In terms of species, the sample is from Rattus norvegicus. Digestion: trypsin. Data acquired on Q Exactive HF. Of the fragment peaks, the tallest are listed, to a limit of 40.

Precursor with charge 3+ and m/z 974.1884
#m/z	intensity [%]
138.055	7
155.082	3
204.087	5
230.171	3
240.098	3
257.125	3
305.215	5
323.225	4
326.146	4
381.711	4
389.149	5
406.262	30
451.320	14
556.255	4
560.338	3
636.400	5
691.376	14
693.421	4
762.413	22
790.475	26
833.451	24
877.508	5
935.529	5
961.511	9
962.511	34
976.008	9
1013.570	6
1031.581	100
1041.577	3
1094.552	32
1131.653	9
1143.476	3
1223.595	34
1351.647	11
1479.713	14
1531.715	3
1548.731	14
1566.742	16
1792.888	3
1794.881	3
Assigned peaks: 451.320 y1, 636.400 y3, 693.421 y4, 790.475 y5, 877.508 y6, 1031.581 y8, 406.262 b1, 560.338 b3, 691.376 b4, 762.413 b5, 833.451 b6, 961.511 b7, 1013.570 y8-H2O, 155.082 int PG, 257.125 int QQ, 389.149 int QME, 556.255 int PGMAAQ, 305.215 cleaved tag
Peptide call: [+304.2071]-TPGMAAQMEQQSLLVPGSPGGQK[+304.2071] (confidence 99%)
Modified residues: a TMTpro tag on the N-terminus and a TMTpro tag on K23
Elemental formula: C113[13C]14H212N30[15N]4O39S2
Share of listed intensity explained: 56%
Cleavages seen: 12 of 22
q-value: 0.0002
Protein match: Centrosomal protein 170B (Cep170b, D4A1G8)
Location: 636-658
Protein's organism: Rattus norvegicus